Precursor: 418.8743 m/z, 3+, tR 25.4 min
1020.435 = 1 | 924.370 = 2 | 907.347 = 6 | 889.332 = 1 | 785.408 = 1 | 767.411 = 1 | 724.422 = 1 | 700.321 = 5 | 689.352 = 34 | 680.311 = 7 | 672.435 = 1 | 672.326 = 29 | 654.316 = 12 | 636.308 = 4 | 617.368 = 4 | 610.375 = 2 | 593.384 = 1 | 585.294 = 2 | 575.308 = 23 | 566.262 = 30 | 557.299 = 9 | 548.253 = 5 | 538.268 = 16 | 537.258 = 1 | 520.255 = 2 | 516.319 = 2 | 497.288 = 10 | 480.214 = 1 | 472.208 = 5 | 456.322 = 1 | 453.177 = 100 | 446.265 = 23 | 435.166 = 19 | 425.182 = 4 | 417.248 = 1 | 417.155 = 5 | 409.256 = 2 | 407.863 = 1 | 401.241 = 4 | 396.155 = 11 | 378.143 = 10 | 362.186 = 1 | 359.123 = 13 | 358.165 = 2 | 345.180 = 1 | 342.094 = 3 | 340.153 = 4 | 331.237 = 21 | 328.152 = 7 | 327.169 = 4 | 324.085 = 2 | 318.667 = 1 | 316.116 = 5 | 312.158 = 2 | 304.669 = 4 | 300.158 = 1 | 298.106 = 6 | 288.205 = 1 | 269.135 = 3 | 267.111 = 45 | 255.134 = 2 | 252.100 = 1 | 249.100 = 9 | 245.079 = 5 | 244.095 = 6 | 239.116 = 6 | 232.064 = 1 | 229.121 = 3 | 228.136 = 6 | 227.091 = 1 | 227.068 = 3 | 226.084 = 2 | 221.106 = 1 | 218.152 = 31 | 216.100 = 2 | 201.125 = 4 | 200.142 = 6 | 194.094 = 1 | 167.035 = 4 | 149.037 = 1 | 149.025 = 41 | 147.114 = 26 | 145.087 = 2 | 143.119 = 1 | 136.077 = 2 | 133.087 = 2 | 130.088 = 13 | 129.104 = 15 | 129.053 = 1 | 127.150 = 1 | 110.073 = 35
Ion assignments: imm H (110.07) | y1-H2O (129.10) | y1-NH3 (130.09) | y1 (147.11) | y2-H2O (200.14) | y2-NH3 (201.13) | internal NE-CO (216.10) | y2 (218.15) | internal NE-H2O (226.08) | internal ED-H2O (227.07) | b4++ (227.09) | internal LN (228.14) | internal DL (229.12) | a2 (239.12) | internal NE (244.10) | internal ED (245.08) | b2-H2O (249.10) | b2 (267.11) | internal EEG-H2O (298.11) | internal EGL (300.16) | internal EEG (316.12) | y3 (331.24) | internal EDL-H2O (340.15) | y6++ (345.18) | internal EDL (358.17) | internal NED (359.12) | b3-H2O (378.14) | b3 (396.16) | a4 (425.18) | b4-H2O (435.17) | y4 (446.27) | b4 (453.18) | internal LNED (472.21) | a5 (538.27) | b5-H2O (548.25) | y5-H2O (557.30) | b5 (566.26) | y5 (575.31) | y6-NH3 (672.33) | b6 (680.31) | y6 (689.35) | y7-NH3 (785.41) | b8-NH3 (907.35) | b8 (924.37) | b9-NH3 (1020.44)
Candidate: HEEGLNEDLAK - 99%
Formula: C52H83N15O21
Theoretical neutral mass: 1253.5888 Da
Cleavages seen: 9 of 10
Protein match: SNF-related serine/threonine-protein kinase (SNRK, Q9NRH2)
Species: Homo sapiens
Observed mass: 1253.601 Da

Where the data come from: Taxon: Homo sapiens. Cleavage enzyme: trypsin. Fragmentation = HCD.